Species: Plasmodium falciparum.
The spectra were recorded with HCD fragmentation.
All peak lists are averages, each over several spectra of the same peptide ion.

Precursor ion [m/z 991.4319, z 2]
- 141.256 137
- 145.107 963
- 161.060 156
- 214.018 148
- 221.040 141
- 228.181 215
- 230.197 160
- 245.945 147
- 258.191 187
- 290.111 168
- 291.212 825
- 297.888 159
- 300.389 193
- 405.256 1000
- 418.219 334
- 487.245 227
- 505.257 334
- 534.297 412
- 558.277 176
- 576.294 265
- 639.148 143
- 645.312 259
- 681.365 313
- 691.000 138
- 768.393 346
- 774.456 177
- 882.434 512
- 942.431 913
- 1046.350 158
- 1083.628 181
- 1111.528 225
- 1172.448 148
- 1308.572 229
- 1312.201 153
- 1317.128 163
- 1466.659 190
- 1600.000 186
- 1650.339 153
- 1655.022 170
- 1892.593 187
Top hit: (+144.10)-LC(+57.02)SAS(+79.97)QNDNSFENK(+144.10)
Match confidence: 98%
Elemental formula: C72[13C]6H125N22[15N]2O32PS
Calculated mass: 1980.8492 Da
Explained intensity: 70%
Bonds covered: 11 of 13
Residues the ladder does not order: S5-Q6, N7-D8
Ion assignments: 291.212 -> y1, 405.256 -> y2, 534.297 -> y3, 681.365 -> y4, 768.393 -> y5, 882.434 -> y6, 1111.528 -> y8, 258.191 -> b1, 418.219 -> b2, 505.257 -> b3, 576.294 -> b4, 1308.572 -> y10-98, 1466.659 -> y12-98, 487.245 -> b3-18, 558.277 -> b4-18, 645.312 -> b5-98, 230.197 -> a1, 942.431 -> precursor-98^2, 145.107 -> cleaved tag